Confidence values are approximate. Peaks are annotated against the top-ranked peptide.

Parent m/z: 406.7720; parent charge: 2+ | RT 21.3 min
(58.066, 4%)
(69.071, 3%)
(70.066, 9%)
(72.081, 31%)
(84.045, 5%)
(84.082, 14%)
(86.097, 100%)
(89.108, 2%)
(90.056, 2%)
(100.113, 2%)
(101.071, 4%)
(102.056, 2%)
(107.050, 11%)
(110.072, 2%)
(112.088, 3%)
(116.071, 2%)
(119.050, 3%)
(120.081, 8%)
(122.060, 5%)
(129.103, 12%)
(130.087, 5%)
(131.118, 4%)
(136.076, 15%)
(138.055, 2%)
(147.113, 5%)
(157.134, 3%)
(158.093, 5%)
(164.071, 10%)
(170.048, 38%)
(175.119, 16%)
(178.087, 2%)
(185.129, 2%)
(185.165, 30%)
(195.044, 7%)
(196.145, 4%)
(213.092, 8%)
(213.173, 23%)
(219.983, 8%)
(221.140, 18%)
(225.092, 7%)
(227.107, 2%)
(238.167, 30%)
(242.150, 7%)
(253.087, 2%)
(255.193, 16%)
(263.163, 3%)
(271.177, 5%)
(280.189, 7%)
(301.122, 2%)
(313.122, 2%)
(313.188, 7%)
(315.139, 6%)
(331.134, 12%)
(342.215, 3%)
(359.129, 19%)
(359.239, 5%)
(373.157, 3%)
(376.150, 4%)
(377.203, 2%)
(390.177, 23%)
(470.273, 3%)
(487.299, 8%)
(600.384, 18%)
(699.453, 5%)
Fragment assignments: 72.08: imm(V) | 84.05: imm(Q-NH3) | 86.10: imm(L/I) | 101.07: imm(Q) | 112.09: imm(R-NH3) | 158.09: y1-NH3 | 175.12: y1 | 185.17: a2 | 271.18: y2-NH3 | 313.19: internal LQA | 342.22: y3-NH3 | 359.24: y3 | 470.27: y4-NH3 | 487.30: y4 | 600.38: y5 | 699.45: y6
Potential peptides:
#1 IVLQALR: 99%
Molecular formula: C37H69N11O9
Theoretical neutral mass: 811.5280 Da
Mass error: +1.8 ppm
Intensity explained: 39%
Protein: Inositol hexakisphosphate and diphosphoinositol-pentakisphosphate kinase (VIP1, Q06685)
Order not fixed by the main ion series: A5-L6

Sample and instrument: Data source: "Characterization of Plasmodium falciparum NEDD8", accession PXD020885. Sampled organism(s): Saccharomyces cerevisiae. Conditions of this sample: strain: BY4741; material: anti-HA immunoprecipitate of cell lysate; genotype: rub1 deletion expressing HA-tagged P. falciparum NEDD8; treatment: anti-HA immunoprecipitation; medium: YPD; extract: in-gel tryptic digest. Cleaved with trypsin. Fragmentation: HCD; instrument: Q Exactive HF.